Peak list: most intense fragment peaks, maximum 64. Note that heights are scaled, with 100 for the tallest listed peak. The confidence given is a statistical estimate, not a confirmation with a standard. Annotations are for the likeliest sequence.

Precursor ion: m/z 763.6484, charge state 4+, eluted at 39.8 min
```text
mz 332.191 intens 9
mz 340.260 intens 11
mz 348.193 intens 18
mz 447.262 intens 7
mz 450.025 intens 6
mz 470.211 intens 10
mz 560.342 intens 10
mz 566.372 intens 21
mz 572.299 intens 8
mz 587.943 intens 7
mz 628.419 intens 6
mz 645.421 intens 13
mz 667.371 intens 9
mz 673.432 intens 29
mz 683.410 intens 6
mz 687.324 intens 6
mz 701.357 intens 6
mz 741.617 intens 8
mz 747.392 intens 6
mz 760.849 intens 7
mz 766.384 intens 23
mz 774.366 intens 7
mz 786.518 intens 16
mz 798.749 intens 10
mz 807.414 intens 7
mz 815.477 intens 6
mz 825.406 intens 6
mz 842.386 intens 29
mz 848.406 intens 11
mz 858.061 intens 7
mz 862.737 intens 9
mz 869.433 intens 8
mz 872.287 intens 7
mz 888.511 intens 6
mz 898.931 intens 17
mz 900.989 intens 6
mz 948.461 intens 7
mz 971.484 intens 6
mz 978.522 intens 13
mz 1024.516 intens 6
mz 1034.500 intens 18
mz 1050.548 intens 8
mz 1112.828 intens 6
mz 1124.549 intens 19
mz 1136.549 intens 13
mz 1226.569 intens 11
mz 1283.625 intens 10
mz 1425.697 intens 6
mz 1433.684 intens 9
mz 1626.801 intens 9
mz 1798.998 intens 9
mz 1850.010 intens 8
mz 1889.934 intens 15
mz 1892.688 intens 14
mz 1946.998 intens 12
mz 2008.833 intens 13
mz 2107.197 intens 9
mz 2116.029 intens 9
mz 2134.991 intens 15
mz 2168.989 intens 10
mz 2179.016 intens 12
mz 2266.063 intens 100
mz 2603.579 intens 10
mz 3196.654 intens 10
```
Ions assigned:
- y3, 332.19
- y7, 848.41
- y15++, 842.39
- y16++, 898.93
- y17++, 948.46
- y19++, 1034.50
- y20, 2168.99
- y21, 2266.06
- b3, 340.26
- b6, 673.43
- b7, 786.52
- y21-H2O++, 1124.55
- IYA internal, 348.19
- IYAV internal, 447.26
Candidate: LLIYAVLPTGDVIGDSAKYDVENC[+57.0215]LANK (probable)
Mods: carbamidomethylation on C24
Molecular formula: C136H219N33O44S
Precursor error: +0.3 ppm
Share of listed intensity explained: 39%
Protein match: Alpha-2-macroglobulin (A2M, P01023)
Taxon: Homo sapiens

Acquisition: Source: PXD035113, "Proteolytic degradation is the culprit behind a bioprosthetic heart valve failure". Organism: Homo sapiens. The proteins underwent trypsin digestion. The mass spectrometer used for acquisition was maXis.